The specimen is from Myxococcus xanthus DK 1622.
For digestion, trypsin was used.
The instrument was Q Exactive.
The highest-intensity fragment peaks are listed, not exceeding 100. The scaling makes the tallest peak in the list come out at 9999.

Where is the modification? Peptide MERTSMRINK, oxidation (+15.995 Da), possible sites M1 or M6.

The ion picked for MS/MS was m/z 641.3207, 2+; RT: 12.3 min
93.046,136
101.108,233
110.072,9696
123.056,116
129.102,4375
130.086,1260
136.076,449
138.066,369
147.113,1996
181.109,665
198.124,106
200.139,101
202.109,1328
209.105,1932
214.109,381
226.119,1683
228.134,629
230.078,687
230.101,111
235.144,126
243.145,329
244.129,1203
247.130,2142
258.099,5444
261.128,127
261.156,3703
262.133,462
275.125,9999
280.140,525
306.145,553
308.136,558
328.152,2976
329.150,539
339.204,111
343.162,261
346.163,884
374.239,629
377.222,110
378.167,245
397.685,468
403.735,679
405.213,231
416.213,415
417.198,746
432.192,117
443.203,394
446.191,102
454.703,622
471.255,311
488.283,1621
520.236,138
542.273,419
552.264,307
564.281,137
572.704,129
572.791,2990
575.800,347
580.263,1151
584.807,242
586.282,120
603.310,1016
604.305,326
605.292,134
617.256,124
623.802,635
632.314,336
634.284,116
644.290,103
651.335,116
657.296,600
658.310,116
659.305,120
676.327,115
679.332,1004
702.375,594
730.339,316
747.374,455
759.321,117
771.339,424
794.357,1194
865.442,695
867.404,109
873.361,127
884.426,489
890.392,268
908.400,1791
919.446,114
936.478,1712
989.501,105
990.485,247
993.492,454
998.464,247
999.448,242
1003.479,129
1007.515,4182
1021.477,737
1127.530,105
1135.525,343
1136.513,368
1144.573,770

Take b3 at 417.198, y9 2+ at 575.800 and y7 at 865.442: this evidence fits M6 and not M1. The modification is on M6: MERTSM[Oxidation]RINK.

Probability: 0.90
Peak labels: y1-H2O = 129.102, y2 = 261.156, y1 = 147.113, b7 = 908.400, y1-NH3 = 130.086, y2-NH3 = 244.129, b3 = 417.198, b8 = 1021.477, y7 = 865.442, y3 = 374.239, b7 2+ = 454.703, y6-NH3 = 747.374, a8 = 993.492, y9 2+ = 575.800, b9 = 1135.525, p-H2O 2+ = 632.314, y2-H2O = 243.145, b7-H2O = 890.392, immonium K = 101.108, b8-H2O = 1003.479, b7-NH3 2+ = 446.191